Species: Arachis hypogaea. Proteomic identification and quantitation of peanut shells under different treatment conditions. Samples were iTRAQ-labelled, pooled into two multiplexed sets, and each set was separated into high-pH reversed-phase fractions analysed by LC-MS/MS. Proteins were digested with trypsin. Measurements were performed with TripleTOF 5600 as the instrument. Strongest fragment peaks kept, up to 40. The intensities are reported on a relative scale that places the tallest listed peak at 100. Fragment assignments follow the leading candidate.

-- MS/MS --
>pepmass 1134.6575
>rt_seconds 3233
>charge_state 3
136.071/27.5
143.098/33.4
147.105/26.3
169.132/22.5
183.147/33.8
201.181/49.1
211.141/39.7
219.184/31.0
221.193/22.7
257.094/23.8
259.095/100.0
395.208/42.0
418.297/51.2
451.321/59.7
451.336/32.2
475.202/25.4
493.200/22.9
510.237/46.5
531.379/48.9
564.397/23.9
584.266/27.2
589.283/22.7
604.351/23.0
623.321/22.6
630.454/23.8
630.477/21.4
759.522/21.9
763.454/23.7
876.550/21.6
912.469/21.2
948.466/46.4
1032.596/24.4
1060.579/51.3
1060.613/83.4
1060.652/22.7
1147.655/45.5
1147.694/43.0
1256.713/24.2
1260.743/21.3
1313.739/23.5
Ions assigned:
y1 +K(itraq8) 451.321
y2 +I 564.397
y7 1147.655
y8 +L 1260.743
b1 +(itraq8)-L 418.297
b2 +L 531.379
b3 +V 630.454
b7 1060.579
b9 +PV 1256.713
b10 +G 1313.739
y6-18 1032.596
y11-18(2+) 763.454
Shortlist:
  (itraq8)-LLVEDGEPVGYGDPLIAVLPSFHDIK(itraq8) (90%)
PTMs: an iTRAQ 8-plex tag on the N-terminus and an iTRAQ 8-plex tag on K26 | Molecular formula: C144[13C]14H249N35[15N]2O45 | Theoretical neutral mass: 3400.8744 Da | Bonds covered: 10 of 25 | Residues whose order the peaks leave open: E4-E7, P8-V9, Y11-V18, P20-D24